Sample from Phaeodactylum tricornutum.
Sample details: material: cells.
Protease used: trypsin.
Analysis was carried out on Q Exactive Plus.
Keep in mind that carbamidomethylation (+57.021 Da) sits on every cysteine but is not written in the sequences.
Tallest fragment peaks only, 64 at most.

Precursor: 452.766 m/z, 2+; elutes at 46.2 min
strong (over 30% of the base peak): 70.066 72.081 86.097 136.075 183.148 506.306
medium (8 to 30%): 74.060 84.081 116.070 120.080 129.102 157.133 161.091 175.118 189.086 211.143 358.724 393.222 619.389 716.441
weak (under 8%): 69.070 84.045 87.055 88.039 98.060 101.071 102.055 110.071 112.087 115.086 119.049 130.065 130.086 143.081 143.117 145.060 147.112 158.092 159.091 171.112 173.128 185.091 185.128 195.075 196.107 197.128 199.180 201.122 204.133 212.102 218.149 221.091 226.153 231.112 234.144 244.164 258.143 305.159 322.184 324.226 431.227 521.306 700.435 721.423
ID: TSPLLAFR (confident)
Mods: none
Chemical formula: C42H69N11O11
Intensity explained: 67%
Protein: Diphosphomevalonate decarboxylase (PTTT1_LOCUS6093, A0A8J9SP24)
Observed mass: 903.517 Da
Explained peaks:
imm P: 70.066
a1: 74.060
imm L/I: 86.097
imm R-17: 112.087
imm F: 120.080
internal-LA-28: 157.133
y1-17: 158.092
a2: 161.091
y1: 175.118
internal-PL-28: 183.148
internal-SP: 185.091
internal-LA: 185.128
b2: 189.086
internal-PL: 211.143
a3: 258.143
y2-17: 305.159
y2: 322.184
internal-PLL: 324.226
y6^2: 358.724
y3: 393.222
y4: 506.306
y5: 619.389
y6: 716.441